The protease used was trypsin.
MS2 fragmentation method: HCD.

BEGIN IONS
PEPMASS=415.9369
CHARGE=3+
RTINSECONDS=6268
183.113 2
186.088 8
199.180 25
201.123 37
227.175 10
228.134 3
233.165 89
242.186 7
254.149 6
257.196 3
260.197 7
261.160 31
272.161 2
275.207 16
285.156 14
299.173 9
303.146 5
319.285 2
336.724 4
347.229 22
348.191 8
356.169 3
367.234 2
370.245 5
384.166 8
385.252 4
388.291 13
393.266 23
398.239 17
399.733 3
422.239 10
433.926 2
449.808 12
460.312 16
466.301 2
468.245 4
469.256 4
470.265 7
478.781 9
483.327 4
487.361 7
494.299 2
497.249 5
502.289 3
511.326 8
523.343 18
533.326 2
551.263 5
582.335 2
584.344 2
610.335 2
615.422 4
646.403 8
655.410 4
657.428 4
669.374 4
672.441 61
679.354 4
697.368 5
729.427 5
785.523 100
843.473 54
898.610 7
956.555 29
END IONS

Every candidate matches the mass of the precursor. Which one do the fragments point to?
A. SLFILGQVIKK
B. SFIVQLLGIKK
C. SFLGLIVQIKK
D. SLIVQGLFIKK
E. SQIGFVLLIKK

Option A, SLFILGQVIKK. Compare the matched b and y ions: 13 for A, 5 for B, 6 for C, 4 for D and 2 for E.

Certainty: very high, 99%
Annotated peaks: {"785.523": "y7+", "672.441": "y6+", "201.123": "b2+", "393.266": "y7++", "523.343": "y9++", "398.239": "int(LGQV)", "275.207": "y2+", "285.156": "int(GQV)", "388.291": "y3+", "449.808": "y8++", "299.173": "int(LGQ)", "348.191": "b3+", "487.361": "y4+", "898.610": "y8+", "336.724": "y6++", "615.422": "y5+", "655.410": "y6-NH3+", "257.196": "y2-H2O+", "183.113": "b2-H2O+"}